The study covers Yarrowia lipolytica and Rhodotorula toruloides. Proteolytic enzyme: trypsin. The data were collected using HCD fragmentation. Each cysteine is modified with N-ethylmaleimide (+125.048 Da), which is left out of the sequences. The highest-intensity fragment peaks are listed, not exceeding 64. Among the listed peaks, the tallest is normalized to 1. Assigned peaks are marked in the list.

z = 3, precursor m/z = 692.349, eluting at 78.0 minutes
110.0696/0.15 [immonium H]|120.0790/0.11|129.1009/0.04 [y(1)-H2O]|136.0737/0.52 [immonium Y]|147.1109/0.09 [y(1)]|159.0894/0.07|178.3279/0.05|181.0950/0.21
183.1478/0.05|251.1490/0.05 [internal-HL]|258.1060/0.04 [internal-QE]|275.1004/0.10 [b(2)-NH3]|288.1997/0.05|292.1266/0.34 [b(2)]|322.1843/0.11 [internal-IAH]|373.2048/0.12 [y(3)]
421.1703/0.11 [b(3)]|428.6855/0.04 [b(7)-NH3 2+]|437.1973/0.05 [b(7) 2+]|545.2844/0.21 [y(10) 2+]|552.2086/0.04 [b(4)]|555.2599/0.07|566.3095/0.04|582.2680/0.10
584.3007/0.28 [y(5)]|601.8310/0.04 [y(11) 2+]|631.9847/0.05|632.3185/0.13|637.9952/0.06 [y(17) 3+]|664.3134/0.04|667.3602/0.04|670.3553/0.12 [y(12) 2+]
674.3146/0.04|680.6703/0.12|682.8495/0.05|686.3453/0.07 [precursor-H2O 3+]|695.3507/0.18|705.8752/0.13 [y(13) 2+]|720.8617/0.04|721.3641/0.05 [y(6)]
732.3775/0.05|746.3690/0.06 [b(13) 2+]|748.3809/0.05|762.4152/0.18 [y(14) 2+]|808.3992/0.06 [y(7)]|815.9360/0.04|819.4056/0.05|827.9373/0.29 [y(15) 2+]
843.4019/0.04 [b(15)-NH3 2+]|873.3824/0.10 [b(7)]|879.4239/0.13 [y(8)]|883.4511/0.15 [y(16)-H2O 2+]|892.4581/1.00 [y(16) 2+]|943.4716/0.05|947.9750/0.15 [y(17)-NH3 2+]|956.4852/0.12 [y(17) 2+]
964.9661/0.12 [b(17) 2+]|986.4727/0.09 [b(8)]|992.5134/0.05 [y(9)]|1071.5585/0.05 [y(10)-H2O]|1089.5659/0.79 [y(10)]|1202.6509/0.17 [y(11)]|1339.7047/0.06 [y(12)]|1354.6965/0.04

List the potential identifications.
YQEMIAHLPLASHPNPEK (confidence 99%)